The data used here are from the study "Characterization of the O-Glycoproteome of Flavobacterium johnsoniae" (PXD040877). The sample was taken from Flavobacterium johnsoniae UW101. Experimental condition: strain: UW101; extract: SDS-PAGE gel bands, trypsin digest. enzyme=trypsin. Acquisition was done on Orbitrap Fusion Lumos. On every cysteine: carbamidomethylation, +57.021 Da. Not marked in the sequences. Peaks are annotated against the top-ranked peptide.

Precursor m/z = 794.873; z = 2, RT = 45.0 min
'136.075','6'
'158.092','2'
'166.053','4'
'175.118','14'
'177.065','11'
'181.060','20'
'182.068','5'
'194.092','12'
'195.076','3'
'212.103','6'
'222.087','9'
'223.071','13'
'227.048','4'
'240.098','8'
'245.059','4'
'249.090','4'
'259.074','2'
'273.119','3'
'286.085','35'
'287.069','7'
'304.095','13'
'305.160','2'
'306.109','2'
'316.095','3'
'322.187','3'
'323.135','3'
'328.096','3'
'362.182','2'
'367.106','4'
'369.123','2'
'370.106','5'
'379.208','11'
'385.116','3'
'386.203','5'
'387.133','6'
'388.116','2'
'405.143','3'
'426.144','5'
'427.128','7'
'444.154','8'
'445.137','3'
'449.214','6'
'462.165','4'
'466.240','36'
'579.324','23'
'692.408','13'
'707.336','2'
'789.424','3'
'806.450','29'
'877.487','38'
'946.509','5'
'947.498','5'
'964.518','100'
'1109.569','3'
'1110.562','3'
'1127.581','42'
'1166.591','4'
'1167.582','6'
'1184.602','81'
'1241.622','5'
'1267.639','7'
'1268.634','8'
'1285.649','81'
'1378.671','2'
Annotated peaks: imm Y 136.075 | y1-NH3 158.092 | y1 175.118 | b2-CH4SO 240.098 | internal M(ox)T 249.090 | internal SAN 273.119 | b2-H2O 286.085 | b2-NH3 287.069 | b2 304.095 | y2-NH3 305.160 | internal M(ox)TG 306.109 | y2 322.187 | y3-NH3 362.182 | y3 379.208 | internal SANL 386.203 | b3-H2O 387.133 | b3-NH3 388.116 | b3 405.143 | b4-H2O 444.154 | b4-NH3 445.137 | y4-NH3 449.214 | b4 462.165 | y4 466.240 | y5 579.324 | y6 692.408 | y7-NH3 789.424 | y7 806.450 | y8 877.487 | y9-H2O 946.509 | y9-NH3 947.498 | y9 964.518 | y10-H2O 1109.569 | y10-NH3 1110.562 | y10 1127.581 | y11-H2O 1166.591 | y11-NH3 1167.582 | y11 1184.602 | y12-H2O 1267.639 | y12-NH3 1268.634 | y12 1285.649
Putative peptide: (ac)-NM(ox)TGYSANLISGFR
Estimated probability: 0.85
Modified residues: acetylation on the N-terminus and oxidation on M2
Elemental formula: C68H105N19O23S
Explained intensity: 82%
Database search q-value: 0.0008
Precursor neutral mass: 1587.731 Da